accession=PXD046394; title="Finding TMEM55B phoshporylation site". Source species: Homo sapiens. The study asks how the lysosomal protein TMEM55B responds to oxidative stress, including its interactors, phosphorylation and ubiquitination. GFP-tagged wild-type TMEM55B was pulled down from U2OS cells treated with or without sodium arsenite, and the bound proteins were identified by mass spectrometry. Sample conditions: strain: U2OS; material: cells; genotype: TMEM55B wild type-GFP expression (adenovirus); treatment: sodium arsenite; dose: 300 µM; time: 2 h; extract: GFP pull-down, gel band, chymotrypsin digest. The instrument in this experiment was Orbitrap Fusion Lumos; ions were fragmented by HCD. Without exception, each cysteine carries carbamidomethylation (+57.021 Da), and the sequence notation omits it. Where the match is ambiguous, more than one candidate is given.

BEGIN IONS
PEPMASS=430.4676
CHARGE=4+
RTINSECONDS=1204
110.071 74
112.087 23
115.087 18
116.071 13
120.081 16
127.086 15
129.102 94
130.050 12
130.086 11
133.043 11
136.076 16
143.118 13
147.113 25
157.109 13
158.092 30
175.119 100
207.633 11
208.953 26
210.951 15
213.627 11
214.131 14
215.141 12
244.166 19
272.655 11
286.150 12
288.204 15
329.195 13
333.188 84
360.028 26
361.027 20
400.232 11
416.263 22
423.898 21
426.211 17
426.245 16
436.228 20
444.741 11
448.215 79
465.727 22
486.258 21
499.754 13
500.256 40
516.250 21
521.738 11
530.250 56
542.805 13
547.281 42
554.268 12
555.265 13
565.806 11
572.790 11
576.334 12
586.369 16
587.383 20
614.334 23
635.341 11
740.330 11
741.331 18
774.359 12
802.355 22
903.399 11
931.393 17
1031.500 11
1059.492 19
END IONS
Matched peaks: 112.087 R-NH3 immonium, 133.043 C(cam) immonium, 157.109 y1-H2O, 158.092 y1-NH3, 175.119 y1, 329.195 int(TAR), 333.188 y3, 426.211 p-NH3 4+, 426.245 int(TARP), 448.215 y4, 465.727 b8 2+, 521.738 b9-NH3 2+, 530.250 b9 2+, 547.281 y5, 1031.500 a9, 1059.492 b9
Interpretation: KETARPSCEIVDGTR, probability 90%
Mods: only the fixed ones | Elemental formula: C69H119N23O26S | Monoisotopic mass: 1717.8417 Da | Precursor error: -0.3 ppm | Matched intensity: 37% | Cleavages seen: 6 of 14 | From protein: Golgi-specific brefeldin A-resistance guanine nucleotide exchange factor 1 (GBF1, Q92538) | Protein positions: 607-621 | Precursor neutral mass: 1717.841 Da